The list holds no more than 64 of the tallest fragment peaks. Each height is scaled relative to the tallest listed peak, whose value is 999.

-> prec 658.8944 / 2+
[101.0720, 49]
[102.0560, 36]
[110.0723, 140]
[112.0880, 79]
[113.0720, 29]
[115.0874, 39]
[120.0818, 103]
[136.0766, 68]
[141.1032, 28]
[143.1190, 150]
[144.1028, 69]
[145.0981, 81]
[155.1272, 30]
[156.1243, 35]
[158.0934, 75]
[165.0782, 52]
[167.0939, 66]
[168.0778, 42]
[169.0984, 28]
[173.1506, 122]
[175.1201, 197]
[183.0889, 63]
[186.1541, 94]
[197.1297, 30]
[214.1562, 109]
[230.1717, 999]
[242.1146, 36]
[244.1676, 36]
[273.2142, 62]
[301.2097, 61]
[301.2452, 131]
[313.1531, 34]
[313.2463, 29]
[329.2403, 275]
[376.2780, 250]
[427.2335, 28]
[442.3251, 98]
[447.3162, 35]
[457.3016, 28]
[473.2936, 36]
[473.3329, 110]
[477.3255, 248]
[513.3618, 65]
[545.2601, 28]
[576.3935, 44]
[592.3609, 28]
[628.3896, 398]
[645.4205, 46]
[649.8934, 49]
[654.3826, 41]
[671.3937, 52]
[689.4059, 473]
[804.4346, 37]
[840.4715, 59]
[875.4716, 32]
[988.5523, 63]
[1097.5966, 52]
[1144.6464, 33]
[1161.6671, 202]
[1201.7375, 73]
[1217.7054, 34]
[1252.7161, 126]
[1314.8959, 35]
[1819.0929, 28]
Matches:
- (tmt)-VLADPDTK(tmt) (prob. 0.99)
Modified residues: a TMT 6/10/11-plex tag on the N-terminus and a TMT 6/10/11-plex tag on K8; Chemical formula: C53[13C]8H103N11[15N]2O18; Calculated mass: 1315.7753 Da; Precursor error: -0.8 ppm; Share of listed intensity explained: 51%; Bond coverage: 6 of 7; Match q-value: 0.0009; Species: Cupriavidus necator; Observed mass: 1315.774 Da; Termini: one end was not made by the enzyme
Peak assignments:
[101.0720, 49] <?>
[102.0560, 36] <?>
[110.0723, 140] <?>
[112.0880, 79] <?>
[113.0720, 29] <?>
[115.0874, 39] <?>
[120.0818, 103] <?>
[136.0766, 68] <?>
[141.1032, 28] <?>
[143.1190, 150] <?>
[144.1028, 69] <?>
[145.0981, 81] <?>
[155.1272, 30] <?>
[156.1243, 35] <?>
[158.0934, 75] <?>
[165.0782, 52] <?>
[167.0939, 66] <?>
[168.0778, 42] <?>
[169.0984, 28] <?>
[173.1506, 122] <?>
[175.1201, 197] <?>
[183.0889, 63] <?>
[186.1541, 94] <?>
[197.1297, 30] <?>
[214.1562, 109] <?>
[230.1717, 999] <whole tag>
[242.1146, 36] <?>
[244.1676, 36] <?>
[273.2142, 62] <?>
[301.2097, 61] <?>
[301.2452, 131] <a1>
[313.1531, 34] <?>
[313.2463, 29] <?>
[329.2403, 275] <b1>
[376.2780, 250] <y1>
[427.2335, 28] <?>
[442.3251, 98] <b2>
[447.3162, 35] <?>
[457.3016, 28] <?>
[473.2936, 36] <?>
[473.3329, 110] <?>
[477.3255, 248] <y2>
[513.3618, 65] <b3>
[545.2601, 28] <?>
[576.3935, 44] <?>
[592.3609, 28] <?>
[628.3896, 398] <b4>
[645.4205, 46] <?>
[649.8934, 49] <p-H2O^2+>
[654.3826, 41] <?>
[671.3937, 52] <y4-H2O>
[689.4059, 473] <y4>
[804.4346, 37] <y5>
[840.4715, 59] <b6>
[875.4716, 32] <y6>
[988.5523, 63] <y7>
[1097.5966, 52] <?>
[1144.6464, 33] <?>
[1161.6671, 202] <?>
[1201.7375, 73] <?>
[1217.7054, 34] <?>
[1252.7161, 126] <?>
[1314.8959, 35] <?>
[1819.0929, 28] <?>

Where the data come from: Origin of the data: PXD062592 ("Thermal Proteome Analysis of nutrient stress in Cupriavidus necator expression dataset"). Organism of origin: Cupriavidus necator H16. Conditions of this sample: strain: H16; material: cells. Peptides were produced with trypsin as the protease. The data come from Q Exactive. Where isotope peaks gave a fragment's charge, it was converted to its singly charged m/z.